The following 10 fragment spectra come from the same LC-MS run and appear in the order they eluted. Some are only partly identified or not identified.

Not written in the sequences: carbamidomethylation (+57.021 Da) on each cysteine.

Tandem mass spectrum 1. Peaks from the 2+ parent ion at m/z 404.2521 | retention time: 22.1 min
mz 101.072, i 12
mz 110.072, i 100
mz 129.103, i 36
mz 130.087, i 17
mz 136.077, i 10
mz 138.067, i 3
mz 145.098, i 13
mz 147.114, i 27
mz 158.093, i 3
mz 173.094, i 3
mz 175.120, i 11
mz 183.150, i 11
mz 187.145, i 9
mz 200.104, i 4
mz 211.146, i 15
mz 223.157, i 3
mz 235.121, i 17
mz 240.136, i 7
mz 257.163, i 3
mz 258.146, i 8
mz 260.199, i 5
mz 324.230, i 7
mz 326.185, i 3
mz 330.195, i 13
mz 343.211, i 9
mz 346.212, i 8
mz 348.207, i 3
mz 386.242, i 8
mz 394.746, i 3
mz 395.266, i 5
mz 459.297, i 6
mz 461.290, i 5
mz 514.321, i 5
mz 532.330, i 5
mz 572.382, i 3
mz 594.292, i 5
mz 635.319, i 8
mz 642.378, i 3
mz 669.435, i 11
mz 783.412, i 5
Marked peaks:
y1: 147.114
y3: 346.212
y4: 459.297
y5: 572.382
y6: 669.435
b2: 235.121
b3: 348.207
b4: 461.290
b5: 532.330
y1-18: 129.103
y1-17: 130.087
y2-18: 257.163
y2-17: 258.146
b3-18: 330.195
b5-18: 514.321
b6-18: 642.378
parent-18(2+): 394.746
internal PL-28: 183.150
internal AQ: 200.104
internal PL: 211.146
internal PLI: 324.230
internal PLIA: 395.266
imm(Q): 101.072
imm(H): 110.072
Ranking:
1. HPLIAQK picked at isotope +1 (confidence 0.99)
PTMs: none | Theoretical neutral mass: 805.4810 Da | Explained intensity: 75% | Measured neutral mass: 806.490 Da (M+1 peak)

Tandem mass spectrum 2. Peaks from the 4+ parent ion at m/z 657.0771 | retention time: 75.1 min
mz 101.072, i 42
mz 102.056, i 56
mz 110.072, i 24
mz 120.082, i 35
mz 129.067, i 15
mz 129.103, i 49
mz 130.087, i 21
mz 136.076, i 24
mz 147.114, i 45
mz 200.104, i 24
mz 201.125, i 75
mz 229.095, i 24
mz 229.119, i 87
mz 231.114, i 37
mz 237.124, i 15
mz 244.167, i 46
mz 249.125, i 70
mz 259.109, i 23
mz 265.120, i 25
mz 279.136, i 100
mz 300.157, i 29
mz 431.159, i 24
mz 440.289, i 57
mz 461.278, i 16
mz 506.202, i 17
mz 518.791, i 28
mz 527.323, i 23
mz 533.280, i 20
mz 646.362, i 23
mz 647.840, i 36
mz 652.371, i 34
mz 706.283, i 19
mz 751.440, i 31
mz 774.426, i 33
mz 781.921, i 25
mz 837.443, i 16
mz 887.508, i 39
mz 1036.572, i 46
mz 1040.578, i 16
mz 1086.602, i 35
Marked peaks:
y1: 147.114
y4: 440.289
y5: 527.323
y10: 1040.578
y15(2+): 781.921
b2: 229.095
b4: 506.202
b6: 706.283
y1-18: 129.103
y1-17: 130.087
y7-17: 751.440
y16-17(2+): 837.443
internal AEV: 300.157
imm(Q): 101.072
imm(E): 102.056
imm(H): 110.072
imm(Y): 136.076
Ranking:
1. NNNYAEVEQGISQHSANLQSPPVK picked at isotope +1 (confidence 0.90)
PTMs: none | Theoretical neutral mass: 2623.2627 Da | Explained intensity: 37% | Measured neutral mass: 2624.279 Da (M+1 peak)

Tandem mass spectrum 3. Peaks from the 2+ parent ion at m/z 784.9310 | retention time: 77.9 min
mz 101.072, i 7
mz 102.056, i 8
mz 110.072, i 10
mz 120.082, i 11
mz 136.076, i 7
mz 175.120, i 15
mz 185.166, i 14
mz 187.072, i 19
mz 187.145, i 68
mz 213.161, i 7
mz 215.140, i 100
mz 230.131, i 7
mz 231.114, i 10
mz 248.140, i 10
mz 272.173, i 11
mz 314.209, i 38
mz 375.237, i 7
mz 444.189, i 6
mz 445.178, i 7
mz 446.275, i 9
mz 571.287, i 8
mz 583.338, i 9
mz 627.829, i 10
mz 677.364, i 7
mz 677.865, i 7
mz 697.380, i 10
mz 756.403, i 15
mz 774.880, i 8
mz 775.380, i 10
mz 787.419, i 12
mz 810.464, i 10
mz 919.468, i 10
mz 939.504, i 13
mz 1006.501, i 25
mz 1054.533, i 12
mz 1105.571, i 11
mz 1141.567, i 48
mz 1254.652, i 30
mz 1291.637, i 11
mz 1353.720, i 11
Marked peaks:
y1: 175.120
y3: 375.237
y4: 446.275
y5: 583.338
y6: 697.380
y7: 810.464
y8: 939.504
y9: 1054.533
y10: 1141.567
y10(2+): 571.287
y11: 1254.652
y11(2+): 627.829
y12: 1353.720
y12(2+): 677.364
b2: 215.140
b3: 314.209
a2: 187.145
internal LV-28: 185.166
internal LV: 213.161
imm(E): 102.056
imm(H): 110.072
y12(2+) 13C: 677.865
Ranking:
1. TLVISDELNHASIR picked at isotope +1 (confidence 0.99)
PTMs: none | Theoretical neutral mass: 1566.8366 Da | Explained intensity: 69% | Measured neutral mass: 1567.847 Da (M+1 peak)

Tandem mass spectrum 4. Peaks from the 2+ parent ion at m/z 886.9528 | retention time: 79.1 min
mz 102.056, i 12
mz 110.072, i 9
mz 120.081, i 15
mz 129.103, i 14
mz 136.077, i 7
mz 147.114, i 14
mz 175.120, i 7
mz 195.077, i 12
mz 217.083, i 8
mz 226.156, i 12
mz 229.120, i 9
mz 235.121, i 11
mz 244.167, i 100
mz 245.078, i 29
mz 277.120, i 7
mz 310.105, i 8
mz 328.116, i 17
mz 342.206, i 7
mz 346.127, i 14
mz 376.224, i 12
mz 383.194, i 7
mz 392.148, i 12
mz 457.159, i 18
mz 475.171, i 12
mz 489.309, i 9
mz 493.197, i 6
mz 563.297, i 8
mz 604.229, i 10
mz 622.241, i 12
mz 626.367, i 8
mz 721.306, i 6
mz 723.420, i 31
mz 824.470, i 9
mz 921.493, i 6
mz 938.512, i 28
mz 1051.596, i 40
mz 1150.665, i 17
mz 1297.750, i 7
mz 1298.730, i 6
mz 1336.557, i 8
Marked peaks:
y1: 147.114
y4: 376.224
y5: 489.309
y6: 626.367
y7: 723.420
y8: 824.470
y9: 938.512
y10: 1051.596
y11: 1150.665
b3: 346.127
b4: 475.171
b5: 622.241
b6: 721.306
y1-18: 129.103
y9-17: 921.493
b3-18: 328.116
b4-18: 457.159
b5-18: 604.229
a1: 102.056
internal TD: 217.083
internal PH: 235.121
internal DE: 245.078
internal EF: 277.120
internal DEF: 392.148
internal TDEF: 493.197
imm(H): 110.072
imm(F): 120.081
Ranking:
1. ETDEFVINTPHIGATK picked at isotope +1 (confidence 0.99)
PTMs: none | Theoretical neutral mass: 1770.8788 Da | Explained intensity: 66% | Measured neutral mass: 1771.891 Da (M+1 peak)

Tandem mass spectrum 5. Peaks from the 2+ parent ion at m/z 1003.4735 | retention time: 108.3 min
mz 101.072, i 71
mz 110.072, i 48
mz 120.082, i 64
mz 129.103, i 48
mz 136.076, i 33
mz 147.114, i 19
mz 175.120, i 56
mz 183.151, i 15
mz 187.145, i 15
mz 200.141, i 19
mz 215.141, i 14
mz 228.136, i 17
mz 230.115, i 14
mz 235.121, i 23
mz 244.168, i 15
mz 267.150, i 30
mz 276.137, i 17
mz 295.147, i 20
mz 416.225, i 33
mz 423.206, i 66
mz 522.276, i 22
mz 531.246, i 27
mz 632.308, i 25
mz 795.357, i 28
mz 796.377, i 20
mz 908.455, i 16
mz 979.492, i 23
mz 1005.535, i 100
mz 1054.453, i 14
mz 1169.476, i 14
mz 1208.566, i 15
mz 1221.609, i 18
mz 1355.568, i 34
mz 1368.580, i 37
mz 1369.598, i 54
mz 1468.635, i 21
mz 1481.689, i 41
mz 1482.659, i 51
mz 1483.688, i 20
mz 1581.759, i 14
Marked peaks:
y1: 175.120
y4: 416.225
y6: 632.308
y7: 795.357
y8: 908.455
y9: 979.492
y12: 1368.580
y13: 1481.689
b2: 295.147
b3: 423.206
b4: 522.276
b10: 1208.566
a2: 267.150
internal QV-28: 200.141
internal QV: 228.136
internal FQ: 276.137
imm(Q): 101.072
imm(F): 120.082
imm(Y): 136.076
Ranking:
1. FFQVICNDAIYSEGPSR picked at isotope +3 (confidence 0.75)
2. FFQVICN(deam)DAIYSEGPSR picked at isotope +2 (confidence 0.10)
Deamidation and a 13C precursor both add about 1 Da.
Measured neutral mass: 2004.932 Da (M+3 peak)

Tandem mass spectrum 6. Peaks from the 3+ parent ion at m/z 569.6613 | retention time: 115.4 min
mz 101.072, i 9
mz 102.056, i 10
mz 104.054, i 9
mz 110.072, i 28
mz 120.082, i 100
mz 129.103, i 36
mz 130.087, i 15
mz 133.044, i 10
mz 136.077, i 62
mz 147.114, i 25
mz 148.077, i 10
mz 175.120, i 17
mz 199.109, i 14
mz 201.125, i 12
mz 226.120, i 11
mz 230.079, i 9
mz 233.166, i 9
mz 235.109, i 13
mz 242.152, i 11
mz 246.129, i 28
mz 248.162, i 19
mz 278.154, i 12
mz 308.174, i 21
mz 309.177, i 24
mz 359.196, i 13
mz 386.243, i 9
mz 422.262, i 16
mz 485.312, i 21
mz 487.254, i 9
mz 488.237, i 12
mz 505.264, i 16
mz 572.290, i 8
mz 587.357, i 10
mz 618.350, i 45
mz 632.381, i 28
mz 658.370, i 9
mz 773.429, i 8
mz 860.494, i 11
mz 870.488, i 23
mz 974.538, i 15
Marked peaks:
y1: 147.114
y2: 248.162
y4: 505.264
y5: 618.350
b4: 386.243
b5: 485.312
b6: 632.381
b8: 860.494
b9: 974.538
y1-18: 129.103
y1-17: 130.087
y3-18: 359.196
y4-18: 487.254
y4-17: 488.237
internal TV: 201.125
internal DN: 230.079
internal LQ: 242.152
imm(Q): 101.072
imm(E): 102.056
imm(F): 120.082
Ranking:
1. KGTVVFLDNILQETK picked at isotope +2 (confidence 0.99)
PTMs: none | Theoretical neutral mass: 1703.9458 Da | Explained intensity: 55% | Measured neutral mass: 1705.962 Da (M+2 peak)

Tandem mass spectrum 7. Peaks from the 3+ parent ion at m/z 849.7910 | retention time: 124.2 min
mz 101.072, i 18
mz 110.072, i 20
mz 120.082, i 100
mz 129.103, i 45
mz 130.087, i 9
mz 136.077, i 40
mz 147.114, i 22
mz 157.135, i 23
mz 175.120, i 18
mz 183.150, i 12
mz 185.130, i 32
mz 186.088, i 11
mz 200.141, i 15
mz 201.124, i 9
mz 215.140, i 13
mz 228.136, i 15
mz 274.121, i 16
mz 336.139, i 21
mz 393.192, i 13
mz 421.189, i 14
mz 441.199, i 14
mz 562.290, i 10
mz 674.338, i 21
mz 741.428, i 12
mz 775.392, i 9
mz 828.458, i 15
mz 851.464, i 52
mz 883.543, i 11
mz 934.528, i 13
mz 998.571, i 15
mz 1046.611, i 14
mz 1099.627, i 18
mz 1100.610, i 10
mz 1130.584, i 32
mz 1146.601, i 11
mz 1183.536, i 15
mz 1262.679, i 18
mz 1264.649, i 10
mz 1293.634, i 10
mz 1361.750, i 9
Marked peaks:
y1: 147.114
y6: 562.290
y11: 1130.584
y12: 1293.634
b2: 185.130
y1-18: 129.103
y1-17: 130.087
b9-18: 934.528
a2: 157.135
internal PIDD: 441.199
imm(Q): 101.072
imm(Y): 136.077
Ranking:
1. IATPIDDILATKYPETIQGVDGSK picked at isotope +2 (confidence 0.60)
Measured neutral mass: 2546.351 Da (M+2 peak)

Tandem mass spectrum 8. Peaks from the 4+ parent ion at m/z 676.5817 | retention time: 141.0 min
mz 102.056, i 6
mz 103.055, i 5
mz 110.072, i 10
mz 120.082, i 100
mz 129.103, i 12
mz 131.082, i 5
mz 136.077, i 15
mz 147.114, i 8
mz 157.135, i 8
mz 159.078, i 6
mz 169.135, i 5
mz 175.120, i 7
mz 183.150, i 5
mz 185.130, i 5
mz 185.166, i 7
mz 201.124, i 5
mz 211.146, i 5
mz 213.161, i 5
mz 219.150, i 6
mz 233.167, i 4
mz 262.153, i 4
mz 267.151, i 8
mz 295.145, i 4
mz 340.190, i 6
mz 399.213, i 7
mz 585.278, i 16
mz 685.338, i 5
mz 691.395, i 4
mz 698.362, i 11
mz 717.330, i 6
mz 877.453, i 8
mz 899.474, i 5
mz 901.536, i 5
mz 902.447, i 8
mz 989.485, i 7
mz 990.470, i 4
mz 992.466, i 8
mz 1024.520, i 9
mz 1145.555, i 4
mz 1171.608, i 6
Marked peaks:
y1: 175.120
y2: 262.153
y3: 399.213
y5: 585.278
y6: 698.362
y8: 902.447
y9: 989.485
y14(2+): 717.330
b2: 295.145
b7: 877.453
b8: 1024.520
a2: 267.151
internal SA-28: 131.082
internal SA: 159.078
internal PL-28: 183.150
internal PL: 211.146
internal PLE: 340.190
imm(E): 102.056
imm(H): 110.072
imm(F): 120.082
Ranking:
1. FFDKPLEFFVSAN(deam)GNSGFLGEHSR (confidence 0.70)
2. FFDKPLEFFVSANGN(deam)SGFLGEHSR (confidence 0.15)
Same sequence; the site is what is uncertain.
Measured neutral mass: 2702.298 Da

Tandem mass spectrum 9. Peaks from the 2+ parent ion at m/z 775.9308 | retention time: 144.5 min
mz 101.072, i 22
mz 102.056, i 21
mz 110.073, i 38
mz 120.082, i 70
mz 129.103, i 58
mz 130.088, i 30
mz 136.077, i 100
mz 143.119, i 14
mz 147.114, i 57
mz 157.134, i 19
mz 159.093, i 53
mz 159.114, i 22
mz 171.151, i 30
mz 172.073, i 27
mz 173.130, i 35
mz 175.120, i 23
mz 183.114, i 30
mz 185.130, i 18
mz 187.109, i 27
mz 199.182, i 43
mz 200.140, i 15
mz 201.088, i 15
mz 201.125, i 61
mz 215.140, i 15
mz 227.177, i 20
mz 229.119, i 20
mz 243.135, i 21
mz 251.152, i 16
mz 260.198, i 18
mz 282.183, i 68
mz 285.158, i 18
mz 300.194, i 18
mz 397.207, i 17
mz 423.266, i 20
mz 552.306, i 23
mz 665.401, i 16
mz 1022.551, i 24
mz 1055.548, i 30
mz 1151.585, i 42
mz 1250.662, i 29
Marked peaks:
y1: 147.114
y2: 260.198
y3: 423.266
y4: 552.306
y8: 1022.551
y9: 1151.585
y10: 1250.662
b2: 201.125
b3: 300.194
y1-18: 129.103
y1-17: 130.088
b2-18: 183.114
b3-18: 282.183
a2: 173.130
internal SV-28: 159.114
internal SV: 187.109
internal LL-28: 199.182
internal EL-28: 215.140
internal LL: 227.177
internal VE: 229.119
internal EL: 243.135
imm(E): 102.056
imm(Y): 136.077
Ranking:
1. LSVVEDELLEYIK picked at isotope +1 (confidence 0.99)
PTMs: none | Theoretical neutral mass: 1548.8287 Da | Explained intensity: 65% | Measured neutral mass: 1549.847 Da (M+1 peak)

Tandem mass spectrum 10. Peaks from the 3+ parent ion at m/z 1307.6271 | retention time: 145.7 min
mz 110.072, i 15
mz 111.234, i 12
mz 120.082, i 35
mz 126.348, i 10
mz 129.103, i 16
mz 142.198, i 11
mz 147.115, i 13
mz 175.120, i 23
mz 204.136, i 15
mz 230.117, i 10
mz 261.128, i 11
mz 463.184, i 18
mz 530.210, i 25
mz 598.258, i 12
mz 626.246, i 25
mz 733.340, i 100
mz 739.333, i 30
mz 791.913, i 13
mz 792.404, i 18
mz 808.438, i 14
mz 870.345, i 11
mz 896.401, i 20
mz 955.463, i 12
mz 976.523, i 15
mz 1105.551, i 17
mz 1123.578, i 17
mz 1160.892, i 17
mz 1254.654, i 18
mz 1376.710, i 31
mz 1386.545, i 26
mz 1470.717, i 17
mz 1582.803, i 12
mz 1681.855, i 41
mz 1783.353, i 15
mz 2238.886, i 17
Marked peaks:
y1: 147.115
y2: 204.136
y7: 733.340
y8: 896.401
y13: 1386.545
b8: 808.438
b10: 976.523
b11: 1123.578
b12: 1254.654
b15: 1582.803
b15(2+): 791.913
b16: 1681.855
y1-18: 129.103
internal PYSD: 463.184
internal PTDTN(deam): 530.210
internal PYSDY: 626.246
internal PYSDYI: 739.333
imm(H): 110.072
imm(F): 120.082
Ranking:
1. ILATHQGSPAFMSQLVPYSDYIIGCDSAYPTDTN(deam)GK picked at isotope +2 (confidence 0.90)
PTMs: deamidation on N34 | Theoretical neutral mass: 3917.8128 Da | Explained intensity: 66% | Measured neutral mass: 3919.859 Da (M+2 peak)

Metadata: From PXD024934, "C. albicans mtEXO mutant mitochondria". Organism of origin: Candida albicans. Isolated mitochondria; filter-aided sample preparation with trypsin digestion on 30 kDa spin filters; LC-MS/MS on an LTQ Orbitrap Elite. Sample details: material: isolated mitochondria; extract: FASP trypsin digest. The protease here was trypsin. The instrument was LTQ Orbitrap Elite, and the fragmentation method was HCD.